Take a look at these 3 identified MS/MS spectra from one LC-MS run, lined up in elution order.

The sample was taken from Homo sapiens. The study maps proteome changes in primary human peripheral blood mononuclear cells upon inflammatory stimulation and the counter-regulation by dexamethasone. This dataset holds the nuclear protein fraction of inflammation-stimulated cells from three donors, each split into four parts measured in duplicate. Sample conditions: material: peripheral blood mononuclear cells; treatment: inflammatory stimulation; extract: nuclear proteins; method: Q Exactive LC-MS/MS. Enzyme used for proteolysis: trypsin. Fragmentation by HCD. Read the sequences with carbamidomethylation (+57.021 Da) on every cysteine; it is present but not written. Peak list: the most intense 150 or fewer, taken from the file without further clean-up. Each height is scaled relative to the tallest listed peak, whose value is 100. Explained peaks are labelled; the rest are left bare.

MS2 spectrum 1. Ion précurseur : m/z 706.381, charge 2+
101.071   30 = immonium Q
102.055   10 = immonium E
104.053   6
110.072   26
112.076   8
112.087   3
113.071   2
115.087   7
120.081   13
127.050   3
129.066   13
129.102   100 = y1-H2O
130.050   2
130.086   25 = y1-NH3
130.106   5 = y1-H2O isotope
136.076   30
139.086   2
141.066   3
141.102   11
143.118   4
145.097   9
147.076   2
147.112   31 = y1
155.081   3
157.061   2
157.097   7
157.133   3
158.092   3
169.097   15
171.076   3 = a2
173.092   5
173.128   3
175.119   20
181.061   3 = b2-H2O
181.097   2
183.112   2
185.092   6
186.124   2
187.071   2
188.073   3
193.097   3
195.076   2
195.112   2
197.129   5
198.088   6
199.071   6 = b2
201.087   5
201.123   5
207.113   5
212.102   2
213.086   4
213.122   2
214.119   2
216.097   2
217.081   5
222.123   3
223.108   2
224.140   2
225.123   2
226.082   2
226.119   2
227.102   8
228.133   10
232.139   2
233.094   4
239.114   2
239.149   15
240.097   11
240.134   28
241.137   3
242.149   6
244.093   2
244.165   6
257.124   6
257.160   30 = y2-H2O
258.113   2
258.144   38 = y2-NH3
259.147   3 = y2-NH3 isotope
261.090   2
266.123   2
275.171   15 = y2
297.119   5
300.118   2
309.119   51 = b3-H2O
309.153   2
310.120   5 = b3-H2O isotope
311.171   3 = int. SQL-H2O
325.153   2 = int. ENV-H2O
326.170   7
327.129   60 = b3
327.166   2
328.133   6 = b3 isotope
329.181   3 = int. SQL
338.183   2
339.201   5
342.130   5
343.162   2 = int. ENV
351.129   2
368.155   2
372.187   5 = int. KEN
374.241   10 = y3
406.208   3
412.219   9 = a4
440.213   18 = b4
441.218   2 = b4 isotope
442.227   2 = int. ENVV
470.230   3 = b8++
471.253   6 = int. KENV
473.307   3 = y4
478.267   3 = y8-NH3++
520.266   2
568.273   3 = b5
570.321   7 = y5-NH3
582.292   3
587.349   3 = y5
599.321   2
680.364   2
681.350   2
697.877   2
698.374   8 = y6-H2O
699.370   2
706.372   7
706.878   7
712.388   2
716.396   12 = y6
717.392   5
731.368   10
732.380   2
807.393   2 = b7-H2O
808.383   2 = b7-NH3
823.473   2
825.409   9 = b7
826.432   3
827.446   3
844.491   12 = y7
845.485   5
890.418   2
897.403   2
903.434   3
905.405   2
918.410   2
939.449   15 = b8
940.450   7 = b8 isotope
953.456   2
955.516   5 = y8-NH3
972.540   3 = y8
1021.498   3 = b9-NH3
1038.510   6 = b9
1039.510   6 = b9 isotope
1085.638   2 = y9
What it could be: {"(-17.03)-QSQLQKENVVQK": "confident, 99%"}
Modified residues: cyclisation to pyroglutamate on the N-terminus | Neutral mass: 1410.747 Da

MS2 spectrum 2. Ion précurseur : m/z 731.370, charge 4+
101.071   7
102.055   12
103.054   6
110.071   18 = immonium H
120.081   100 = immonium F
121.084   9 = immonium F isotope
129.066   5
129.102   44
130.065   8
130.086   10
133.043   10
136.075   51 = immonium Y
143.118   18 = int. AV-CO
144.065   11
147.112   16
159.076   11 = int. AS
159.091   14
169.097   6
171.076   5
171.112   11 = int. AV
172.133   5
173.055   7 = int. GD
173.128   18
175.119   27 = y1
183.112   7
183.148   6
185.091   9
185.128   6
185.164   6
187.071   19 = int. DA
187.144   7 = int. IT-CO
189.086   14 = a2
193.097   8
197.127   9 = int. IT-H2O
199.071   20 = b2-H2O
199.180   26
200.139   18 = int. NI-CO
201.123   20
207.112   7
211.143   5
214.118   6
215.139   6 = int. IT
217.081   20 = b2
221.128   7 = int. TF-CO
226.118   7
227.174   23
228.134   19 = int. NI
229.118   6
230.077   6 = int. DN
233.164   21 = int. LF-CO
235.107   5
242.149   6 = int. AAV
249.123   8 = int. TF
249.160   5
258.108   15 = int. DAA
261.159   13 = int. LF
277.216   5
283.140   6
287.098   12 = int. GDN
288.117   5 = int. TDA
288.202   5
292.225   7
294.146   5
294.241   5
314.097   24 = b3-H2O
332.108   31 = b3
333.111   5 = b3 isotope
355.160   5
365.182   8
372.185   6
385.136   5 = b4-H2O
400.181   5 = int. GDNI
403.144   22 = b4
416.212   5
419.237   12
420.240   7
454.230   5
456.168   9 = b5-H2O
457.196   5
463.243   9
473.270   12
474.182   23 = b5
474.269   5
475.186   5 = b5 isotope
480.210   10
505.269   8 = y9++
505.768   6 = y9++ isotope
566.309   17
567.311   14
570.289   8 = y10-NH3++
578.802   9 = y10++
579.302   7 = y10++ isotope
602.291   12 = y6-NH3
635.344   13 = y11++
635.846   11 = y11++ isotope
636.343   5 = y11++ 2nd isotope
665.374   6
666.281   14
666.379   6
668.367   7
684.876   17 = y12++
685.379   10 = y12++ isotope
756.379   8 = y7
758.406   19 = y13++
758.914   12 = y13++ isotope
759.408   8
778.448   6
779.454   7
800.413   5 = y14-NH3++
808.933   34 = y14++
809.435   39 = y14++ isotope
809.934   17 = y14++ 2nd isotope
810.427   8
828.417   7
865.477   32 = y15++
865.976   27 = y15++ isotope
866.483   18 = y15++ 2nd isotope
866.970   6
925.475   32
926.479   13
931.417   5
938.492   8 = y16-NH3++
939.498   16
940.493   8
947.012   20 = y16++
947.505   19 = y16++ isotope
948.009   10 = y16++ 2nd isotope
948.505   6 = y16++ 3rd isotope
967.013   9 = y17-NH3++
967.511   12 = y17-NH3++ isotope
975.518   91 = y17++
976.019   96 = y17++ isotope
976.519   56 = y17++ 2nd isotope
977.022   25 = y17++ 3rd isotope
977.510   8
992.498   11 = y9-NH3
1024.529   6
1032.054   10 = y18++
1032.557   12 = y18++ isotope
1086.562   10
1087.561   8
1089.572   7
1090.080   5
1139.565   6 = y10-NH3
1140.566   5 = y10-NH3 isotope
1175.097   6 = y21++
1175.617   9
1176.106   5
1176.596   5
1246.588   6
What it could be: {"DTDAAVGDNIGYITFVLFPRHTNASAR selected as M+1": "probable, 85%", "none of these": "unlikely, 15%"}
Modified residues: none | Neutral mass: 2921.451 Da (M+1 peak)

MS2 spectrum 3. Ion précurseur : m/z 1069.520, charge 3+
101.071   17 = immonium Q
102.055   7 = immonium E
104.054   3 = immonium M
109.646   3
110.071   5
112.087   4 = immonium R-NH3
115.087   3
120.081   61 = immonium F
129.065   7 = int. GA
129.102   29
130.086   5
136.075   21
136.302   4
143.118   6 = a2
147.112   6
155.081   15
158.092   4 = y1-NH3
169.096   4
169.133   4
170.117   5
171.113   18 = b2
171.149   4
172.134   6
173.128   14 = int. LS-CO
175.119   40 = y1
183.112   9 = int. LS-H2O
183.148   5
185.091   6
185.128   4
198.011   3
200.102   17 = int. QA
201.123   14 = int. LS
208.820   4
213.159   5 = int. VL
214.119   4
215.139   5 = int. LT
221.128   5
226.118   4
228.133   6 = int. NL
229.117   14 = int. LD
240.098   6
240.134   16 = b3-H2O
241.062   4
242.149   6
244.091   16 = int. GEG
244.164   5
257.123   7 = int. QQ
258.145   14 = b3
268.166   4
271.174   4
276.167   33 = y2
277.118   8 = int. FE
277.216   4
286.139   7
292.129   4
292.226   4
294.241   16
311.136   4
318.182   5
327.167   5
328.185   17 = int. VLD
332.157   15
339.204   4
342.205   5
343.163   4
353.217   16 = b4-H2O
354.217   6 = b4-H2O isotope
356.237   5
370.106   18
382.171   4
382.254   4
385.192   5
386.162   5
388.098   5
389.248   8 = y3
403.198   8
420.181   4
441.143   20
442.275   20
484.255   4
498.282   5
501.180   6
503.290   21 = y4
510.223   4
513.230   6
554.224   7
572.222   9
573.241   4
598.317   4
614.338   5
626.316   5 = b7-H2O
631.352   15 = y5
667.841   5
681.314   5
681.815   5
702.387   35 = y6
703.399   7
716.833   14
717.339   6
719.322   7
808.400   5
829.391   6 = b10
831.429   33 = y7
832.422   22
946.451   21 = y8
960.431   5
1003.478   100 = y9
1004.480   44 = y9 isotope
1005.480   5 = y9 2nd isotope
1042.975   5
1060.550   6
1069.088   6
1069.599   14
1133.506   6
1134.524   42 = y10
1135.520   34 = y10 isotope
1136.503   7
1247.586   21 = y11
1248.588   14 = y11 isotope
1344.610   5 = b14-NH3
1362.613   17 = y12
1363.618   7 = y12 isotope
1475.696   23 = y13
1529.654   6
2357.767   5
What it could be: {"GLSISGEGGAFEQQAAGAVLDLMGDEAQNLTR selected as M+1": "probable, 90%"}
Modified residues: none | Neutral mass: 3205.538 Da (M+1 peak)